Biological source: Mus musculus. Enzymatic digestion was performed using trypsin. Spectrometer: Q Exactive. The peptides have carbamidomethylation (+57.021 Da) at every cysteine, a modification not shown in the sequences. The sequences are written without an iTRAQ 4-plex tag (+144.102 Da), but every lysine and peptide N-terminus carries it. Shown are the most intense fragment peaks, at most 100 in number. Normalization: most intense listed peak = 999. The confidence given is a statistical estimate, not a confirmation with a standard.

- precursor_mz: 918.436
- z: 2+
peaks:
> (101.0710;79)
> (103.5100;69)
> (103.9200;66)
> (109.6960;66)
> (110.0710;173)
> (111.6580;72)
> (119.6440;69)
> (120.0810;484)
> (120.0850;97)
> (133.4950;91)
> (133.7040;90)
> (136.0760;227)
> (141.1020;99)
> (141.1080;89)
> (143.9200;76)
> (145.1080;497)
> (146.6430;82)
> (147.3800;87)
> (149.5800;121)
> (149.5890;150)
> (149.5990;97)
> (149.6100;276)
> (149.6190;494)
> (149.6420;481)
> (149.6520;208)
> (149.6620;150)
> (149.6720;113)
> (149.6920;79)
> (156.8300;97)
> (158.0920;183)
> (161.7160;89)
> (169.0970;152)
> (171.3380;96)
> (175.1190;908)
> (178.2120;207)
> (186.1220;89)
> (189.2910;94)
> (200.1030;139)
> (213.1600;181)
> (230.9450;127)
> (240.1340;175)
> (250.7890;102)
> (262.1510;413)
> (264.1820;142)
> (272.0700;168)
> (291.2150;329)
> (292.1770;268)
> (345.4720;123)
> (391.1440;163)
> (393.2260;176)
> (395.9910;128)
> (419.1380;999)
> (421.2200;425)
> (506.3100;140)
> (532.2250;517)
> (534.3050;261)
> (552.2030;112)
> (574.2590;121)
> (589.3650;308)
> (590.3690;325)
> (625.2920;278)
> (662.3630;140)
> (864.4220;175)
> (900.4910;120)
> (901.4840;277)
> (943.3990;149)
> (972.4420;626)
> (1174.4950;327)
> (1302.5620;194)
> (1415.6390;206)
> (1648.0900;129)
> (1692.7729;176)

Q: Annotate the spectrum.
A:
175.12	y1
262.15	y2
625.29	y5
972.44	y8
1174.50	y10
1302.56	y11
1415.64	y12
292.18	b1
421.22	b2
534.31	b3
662.36	b4
864.42	b6
158.09	y1-NH3
264.18	a1
393.23	a2
506.31	a3
101.07	Q immonium
120.08	F immonium
145.11	whole tag

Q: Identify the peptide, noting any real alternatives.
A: FELQSDFAEFSESR 99%